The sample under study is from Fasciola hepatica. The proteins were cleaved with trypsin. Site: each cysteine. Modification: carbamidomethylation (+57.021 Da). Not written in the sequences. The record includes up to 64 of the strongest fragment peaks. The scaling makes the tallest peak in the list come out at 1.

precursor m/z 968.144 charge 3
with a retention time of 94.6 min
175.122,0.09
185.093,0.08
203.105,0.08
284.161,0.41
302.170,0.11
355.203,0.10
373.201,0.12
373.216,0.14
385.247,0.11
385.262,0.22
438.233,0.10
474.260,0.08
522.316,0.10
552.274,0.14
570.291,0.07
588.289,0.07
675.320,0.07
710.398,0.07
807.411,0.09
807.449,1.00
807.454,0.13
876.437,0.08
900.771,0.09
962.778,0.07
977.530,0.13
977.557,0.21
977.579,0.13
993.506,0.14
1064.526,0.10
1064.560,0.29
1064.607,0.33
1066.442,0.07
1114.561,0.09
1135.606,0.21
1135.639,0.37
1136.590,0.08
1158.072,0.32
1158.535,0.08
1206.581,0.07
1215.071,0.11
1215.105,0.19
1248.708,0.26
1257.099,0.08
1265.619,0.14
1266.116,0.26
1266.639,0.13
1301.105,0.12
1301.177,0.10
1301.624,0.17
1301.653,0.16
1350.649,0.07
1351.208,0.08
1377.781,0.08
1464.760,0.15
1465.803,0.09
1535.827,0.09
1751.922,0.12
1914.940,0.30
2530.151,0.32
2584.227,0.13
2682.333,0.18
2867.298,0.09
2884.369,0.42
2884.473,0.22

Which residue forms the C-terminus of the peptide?
The residue is arginine (R).

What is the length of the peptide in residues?
Residues: 28.

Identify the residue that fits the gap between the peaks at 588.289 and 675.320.
A difference of 87.031 is observed; it matches serine (S), residue mass 87.032.

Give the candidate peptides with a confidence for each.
{"TTVATNSNQAYSEASEIASGLPSTHPIR": "99%"}

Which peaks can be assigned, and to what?
385.262 y3+ | 522.316 y4+ | 710.398 y6+ | 807.449 y7+ | 977.557 y9+ | 1135.606 y11+ | 1248.708 y12+ | 1464.760 y14+ | 1535.827 y15+ | 1751.922 y17+ | 876.437 y17++ | 1914.940 y18+ | 993.506 y19++ | 1114.561 y21++ | 1158.072 y22++ | 1215.105 y23++ | 1265.619 y24++ | 1301.105 y25++ | 1350.649 y26++ | 203.105 b2+ | 302.170 b3+ | 474.260 b5+ | 588.289 b6+ | 675.320 b7+ | 1206.581 y23-NH3++ | 1257.099 y24-NH3++ | 2584.227 y25-NH3+ | 2682.333 y26-H2O+ | 185.093 b2-H2O+ | 284.161 b3-H2O+ | 355.203 b4-H2O+ | 570.291 b6-H2O+ | 1266.116 y24++ iso1

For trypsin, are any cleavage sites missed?
Count: 0.

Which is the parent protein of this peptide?
DNA damage checkpoint protein rad24 (D915_003354, A0A4E0RGQ0), residues 147 to 174.

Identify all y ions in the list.
y3, y4, y6, y7, y9, y11, y12, y14, y15, y17, y18, y19, y21, y22, y23, y24, y25 and y26.

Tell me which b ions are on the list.
b2, b3, b5, b6 and b7.